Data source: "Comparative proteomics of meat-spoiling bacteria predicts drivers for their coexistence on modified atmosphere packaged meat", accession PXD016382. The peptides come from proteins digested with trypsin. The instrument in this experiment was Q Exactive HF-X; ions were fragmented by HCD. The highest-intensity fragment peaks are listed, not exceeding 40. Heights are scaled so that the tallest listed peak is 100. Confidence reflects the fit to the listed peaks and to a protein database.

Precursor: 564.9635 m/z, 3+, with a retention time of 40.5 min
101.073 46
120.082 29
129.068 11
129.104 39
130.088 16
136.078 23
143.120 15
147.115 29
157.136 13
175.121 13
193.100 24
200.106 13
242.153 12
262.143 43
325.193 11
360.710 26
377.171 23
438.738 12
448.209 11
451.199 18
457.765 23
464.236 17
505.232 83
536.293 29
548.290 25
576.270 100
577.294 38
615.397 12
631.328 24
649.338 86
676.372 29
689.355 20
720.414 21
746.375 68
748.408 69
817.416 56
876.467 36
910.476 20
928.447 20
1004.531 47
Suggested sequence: YRIDTVQAGLAGADDK 99%
Modified residues: none | Chemical formula: C72H117N21O26 | Backbone bonds with an ion: 12 of 15 | Measured neutral mass: 1691.869 Da | Order taken from the database: Y1-D4
Assignments:
| m/z | ion |
|---|---|
| 101.07 | Q immonium |
| 129.07 | AG internal |
| 129.10 | y1-H2O |
| 130.09 | y1-NH3 |
| 136.08 | Y immonium |
| 147.12 | y1 |
| 200.11 | QA internal |
| 242.15 | AGL internal |
| 262.14 | y2 |
| 377.17 | y3 |
| 438.74 | b7 2+ |
| 448.21 | y4 |
| 464.24 | y10-H2O 2+ |
| 505.23 | y5 |
| 548.29 | b4 |
| 576.27 | y6 |
| 631.33 | b5-H2O |
| 649.34 | b5 |
| 689.36 | y7 |
| 720.41 | a6 |
| 746.38 | y8 |
| 748.41 | b6 |
| 817.42 | y9 |
| 876.47 | b7 |
| 928.45 | y10-NH3 |
| 1004.53 | b9 |